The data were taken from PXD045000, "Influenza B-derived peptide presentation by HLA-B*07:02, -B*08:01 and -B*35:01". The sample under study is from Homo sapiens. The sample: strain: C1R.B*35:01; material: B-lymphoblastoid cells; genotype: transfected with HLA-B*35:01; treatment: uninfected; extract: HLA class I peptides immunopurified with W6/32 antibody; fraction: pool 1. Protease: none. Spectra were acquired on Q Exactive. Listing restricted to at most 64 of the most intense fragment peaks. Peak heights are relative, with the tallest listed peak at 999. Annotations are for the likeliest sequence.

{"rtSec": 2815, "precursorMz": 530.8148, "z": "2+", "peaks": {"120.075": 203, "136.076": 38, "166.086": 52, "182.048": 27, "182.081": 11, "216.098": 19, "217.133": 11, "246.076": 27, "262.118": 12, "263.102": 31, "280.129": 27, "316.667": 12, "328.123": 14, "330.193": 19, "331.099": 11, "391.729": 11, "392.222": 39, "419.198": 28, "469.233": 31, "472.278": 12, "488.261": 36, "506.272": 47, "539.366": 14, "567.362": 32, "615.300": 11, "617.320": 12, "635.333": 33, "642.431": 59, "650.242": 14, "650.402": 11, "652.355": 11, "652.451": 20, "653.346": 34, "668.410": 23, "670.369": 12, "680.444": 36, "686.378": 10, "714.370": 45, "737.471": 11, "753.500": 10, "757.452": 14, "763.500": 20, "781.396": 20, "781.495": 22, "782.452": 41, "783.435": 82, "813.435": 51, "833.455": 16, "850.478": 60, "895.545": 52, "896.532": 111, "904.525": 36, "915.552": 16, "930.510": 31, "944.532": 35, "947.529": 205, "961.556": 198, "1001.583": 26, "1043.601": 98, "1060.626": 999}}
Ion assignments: 166.086: y_1+ | 262.118: y_2-H2O+ | 263.102: y_2-NH3+ | 280.129: y_2+ | 539.366: a_5+ | 567.362: b_5+ | 652.451: a_6+ | 680.444: b_6+ | 753.500: a_7+ | 781.495: b_7+ | 833.455: y_7-NH3+ | 850.478: y_7+ | 895.545: b_8+ | 930.510: y_8-NH3+ | 947.529: y_8+
Best hit: IPTRVITNF - 0.99
Chemical formula: C49H81N13O13
Bond coverage: 6 of 8
Source protein: Protein-glutamine gamma-glutamyltransferase 5 (TGM5, O43548)
Protein positions: 294-302
Taxon: Homo sapiens
Residues the ladder does not order: T3-V5